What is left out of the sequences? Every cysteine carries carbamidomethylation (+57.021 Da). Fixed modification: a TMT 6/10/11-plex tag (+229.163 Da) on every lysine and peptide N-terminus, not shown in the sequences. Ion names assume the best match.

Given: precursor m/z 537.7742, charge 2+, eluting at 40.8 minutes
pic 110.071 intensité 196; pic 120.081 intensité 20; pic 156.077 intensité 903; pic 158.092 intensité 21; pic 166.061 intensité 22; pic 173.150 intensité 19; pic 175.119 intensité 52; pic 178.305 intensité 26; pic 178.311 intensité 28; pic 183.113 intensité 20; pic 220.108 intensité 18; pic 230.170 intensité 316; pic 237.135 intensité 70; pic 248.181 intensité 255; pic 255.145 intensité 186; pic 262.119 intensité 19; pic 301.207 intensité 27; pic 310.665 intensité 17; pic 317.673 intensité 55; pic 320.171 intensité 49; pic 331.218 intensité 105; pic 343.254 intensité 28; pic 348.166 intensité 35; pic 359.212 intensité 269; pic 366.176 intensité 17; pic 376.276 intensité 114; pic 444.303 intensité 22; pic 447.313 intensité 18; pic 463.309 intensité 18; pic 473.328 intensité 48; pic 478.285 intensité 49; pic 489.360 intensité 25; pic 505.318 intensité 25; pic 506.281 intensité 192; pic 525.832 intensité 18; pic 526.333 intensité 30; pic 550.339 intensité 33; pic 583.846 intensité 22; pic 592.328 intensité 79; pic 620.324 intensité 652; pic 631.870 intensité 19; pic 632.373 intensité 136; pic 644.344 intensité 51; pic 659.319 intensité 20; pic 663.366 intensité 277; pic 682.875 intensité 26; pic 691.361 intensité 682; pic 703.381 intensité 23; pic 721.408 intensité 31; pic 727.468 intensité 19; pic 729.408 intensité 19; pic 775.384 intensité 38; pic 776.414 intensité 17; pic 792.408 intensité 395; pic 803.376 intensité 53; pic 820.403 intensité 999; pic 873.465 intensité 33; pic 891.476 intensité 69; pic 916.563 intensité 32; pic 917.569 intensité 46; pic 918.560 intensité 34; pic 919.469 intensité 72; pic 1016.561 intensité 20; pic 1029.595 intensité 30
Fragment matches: 156.077 -> y1 +H, 255.145 -> y2 +V, 359.212 -> b1 +E, 506.281 -> b2 +F, 620.324 -> b3 +N, 691.361 -> b4 +A, 820.403 -> b5 +E, 919.469 -> b6 +V, 237.135 -> y2-H2O, 366.176 -> y3-H2O, 803.376 -> b5-NH3, 331.218 -> a1, 478.285 -> a2, 592.328 -> a3, 663.366 -> a4, 792.408 -> a5, 891.476 -> a6, 262.119 -> internal FN, 110.071 -> Imm-H, 120.081 -> Imm-F, 230.170 -> cleaved tag
Best match: EFNAEVH (0.98)
Mods: only the fixed ones; Chemical formula: C45[13C]4H72N11[15N]O15; Theoretical neutral mass: 1073.5345 Da; Mass error: -0.6 ppm; Matched intensity: 77%; Bonds covered: 6 of 6; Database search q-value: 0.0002; Taxon: Mus musculus; Cleavage: one end was not made by the enzyme

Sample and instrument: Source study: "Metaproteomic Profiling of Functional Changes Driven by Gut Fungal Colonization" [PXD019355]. Origin (species): Mus musculus. Conditions of this sample: material: jejunal tissue. The proteins underwent trypsin digestion. Tandem mass spectra were obtained on Orbitrap Fusion Lumos by means of HCD fragmentation.